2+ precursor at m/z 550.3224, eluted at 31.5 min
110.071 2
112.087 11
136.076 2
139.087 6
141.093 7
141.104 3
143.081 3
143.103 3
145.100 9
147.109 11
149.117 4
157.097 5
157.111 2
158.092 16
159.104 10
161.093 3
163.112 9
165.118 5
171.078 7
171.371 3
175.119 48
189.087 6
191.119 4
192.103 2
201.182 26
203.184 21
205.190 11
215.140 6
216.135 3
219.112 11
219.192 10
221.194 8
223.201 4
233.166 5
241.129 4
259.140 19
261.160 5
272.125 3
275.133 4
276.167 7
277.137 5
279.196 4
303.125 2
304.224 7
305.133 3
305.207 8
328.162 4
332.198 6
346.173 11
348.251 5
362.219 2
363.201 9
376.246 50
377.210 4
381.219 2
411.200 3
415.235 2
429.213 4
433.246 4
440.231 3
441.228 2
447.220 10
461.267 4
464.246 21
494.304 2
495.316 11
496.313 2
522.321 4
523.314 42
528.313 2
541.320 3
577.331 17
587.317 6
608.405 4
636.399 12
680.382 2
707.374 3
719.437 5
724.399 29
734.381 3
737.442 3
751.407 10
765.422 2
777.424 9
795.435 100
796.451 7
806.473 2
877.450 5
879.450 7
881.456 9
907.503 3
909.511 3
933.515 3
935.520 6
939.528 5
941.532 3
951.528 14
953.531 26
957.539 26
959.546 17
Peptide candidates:
1. (+304.21)-AFITSTR, probability 0.50
2. (+304.21)-AFLTSTR, probability 0.50
Observed mass: 1098.630 Da
Matched peaks under the best match: 376.25 (b1), 175.12 (y1), 523.31 (b2), 724.40 (y6), 464.25 (y4), 259.14 (y2-NH3), 577.33 (y5), 158.09 (y1-NH3), 636.40 (b3), 495.32 (a2), 346.17 (y3-NH3), 112.09 (imm(R-NH3)), 447.22 (y4-NH3), 363.20 (y3), 276.17 (y2), 719.44 (b4-H2O), 348.25 (a1), 608.41 (a3), 541.32 (p-H2O(2+)), 707.37 (y6-NH3), 737.44 (b4), 907.50 (b6-H2O), 806.47 (b5-H2O)

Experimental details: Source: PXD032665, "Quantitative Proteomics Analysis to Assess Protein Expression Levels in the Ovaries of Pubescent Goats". This sample is of Capra hircus origin. Conditions of this sample: strain: Anhui white goat; material: ovary; itraq mix: prepubertal and pubertal ovaries. Digested with trypsin. Analysis was carried out on Q Exactive HF.